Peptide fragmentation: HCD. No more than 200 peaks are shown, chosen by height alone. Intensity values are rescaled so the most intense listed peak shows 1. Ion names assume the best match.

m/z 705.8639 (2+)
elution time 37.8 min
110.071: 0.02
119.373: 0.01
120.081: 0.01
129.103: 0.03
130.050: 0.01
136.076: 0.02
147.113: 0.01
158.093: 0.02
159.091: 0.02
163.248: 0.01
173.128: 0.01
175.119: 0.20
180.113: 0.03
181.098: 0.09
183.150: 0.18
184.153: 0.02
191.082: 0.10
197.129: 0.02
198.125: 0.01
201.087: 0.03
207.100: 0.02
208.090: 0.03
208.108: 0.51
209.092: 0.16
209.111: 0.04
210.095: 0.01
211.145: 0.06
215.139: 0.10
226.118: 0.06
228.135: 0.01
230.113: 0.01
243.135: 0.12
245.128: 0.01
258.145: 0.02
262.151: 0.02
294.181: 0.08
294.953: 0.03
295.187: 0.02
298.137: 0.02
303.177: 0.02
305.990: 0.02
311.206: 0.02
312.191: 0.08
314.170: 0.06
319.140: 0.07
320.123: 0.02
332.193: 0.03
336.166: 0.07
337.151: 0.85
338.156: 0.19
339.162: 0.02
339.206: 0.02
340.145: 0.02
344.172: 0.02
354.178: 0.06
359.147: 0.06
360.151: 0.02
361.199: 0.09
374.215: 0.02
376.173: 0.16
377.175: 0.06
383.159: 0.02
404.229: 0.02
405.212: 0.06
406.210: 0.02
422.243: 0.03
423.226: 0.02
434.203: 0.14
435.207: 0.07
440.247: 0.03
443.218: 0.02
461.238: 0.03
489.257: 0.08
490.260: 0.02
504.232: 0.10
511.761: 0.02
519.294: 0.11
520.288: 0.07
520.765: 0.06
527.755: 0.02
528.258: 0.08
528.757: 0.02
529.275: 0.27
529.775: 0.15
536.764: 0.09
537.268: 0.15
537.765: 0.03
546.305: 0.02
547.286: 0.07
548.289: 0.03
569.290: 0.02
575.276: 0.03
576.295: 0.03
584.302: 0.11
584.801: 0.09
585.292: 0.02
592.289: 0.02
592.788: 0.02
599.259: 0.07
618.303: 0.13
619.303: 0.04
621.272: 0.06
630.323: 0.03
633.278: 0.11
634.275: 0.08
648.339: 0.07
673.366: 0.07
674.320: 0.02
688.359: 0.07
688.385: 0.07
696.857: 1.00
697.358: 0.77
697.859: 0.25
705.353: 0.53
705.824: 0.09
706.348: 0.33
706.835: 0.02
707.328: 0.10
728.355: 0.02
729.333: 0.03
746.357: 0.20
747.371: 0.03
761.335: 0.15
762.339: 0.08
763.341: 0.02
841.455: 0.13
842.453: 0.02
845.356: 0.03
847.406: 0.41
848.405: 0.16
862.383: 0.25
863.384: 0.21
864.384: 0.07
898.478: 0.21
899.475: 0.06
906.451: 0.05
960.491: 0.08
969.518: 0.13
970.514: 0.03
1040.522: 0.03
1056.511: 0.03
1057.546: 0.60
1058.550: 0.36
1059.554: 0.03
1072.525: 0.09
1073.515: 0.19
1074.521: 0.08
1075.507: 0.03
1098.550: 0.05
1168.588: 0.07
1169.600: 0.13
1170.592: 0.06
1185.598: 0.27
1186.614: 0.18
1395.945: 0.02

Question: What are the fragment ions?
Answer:
y(1) 175.119
y(2) 361.199
y(3) 489.257
y(4) 618.303
y(5) 746.357
y(6) 847.406
y(7) 960.491
y(8) 1057.546
y(8)^2 529.275
y(9) 1185.598
b(2) 226.118
b(3) 354.178
y(1)-17 158.093
y(2)-17 344.172
y(5)-18 728.355
y(5)-17 729.333
y(8)-17 1040.522
y(8)-17^2 520.765
y(9)-18^2 584.302
b(2)-18 208.108
b(2)-17 209.092
b(3)-18 336.166
b(3)-17 337.151
b(4)-17 434.203
b(5)-18 546.305
b(5)-17 547.286
b(6)-17 648.339
a(2) 198.125
prec-18^2 696.857
int PL-28 183.150
int LT-18 197.129
int PL 211.145
int LT 215.139
int TQ 230.113
int PLT-18 294.181
int PLT 312.191
int QPL 339.206
int PLTQE 569.290
immonium W 159.091
int PL-28 M+1 184.153
b(2)-18 M+1 209.111
b(2)-17 M+1 210.095
int PLT-18 M+1 295.187
b(3)-17 M+1 338.156
b(3)-17 M+2 339.162
b(4)-17 M+1 435.207
y(3) M+1 490.260
y(8)^2 M+1 529.775
b(5)-17 M+1 548.289
y(9)-18^2 M+1 584.801
y(4) M+1 619.303
prec-18^2 M+1 697.358
prec-18^2 M+2 697.859
y(6) M+1 848.405
y(8) M+1 1058.550
y(8) M+2 1059.554

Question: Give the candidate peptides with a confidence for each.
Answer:
* QPQPLTQEQWR (almost certain, 99%)

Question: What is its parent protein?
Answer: Connector enhancer of kinase suppressor of ras 1 (CNKSR1, Q969H4), residues 594 to 604.

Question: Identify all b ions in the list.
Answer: b2 and b3.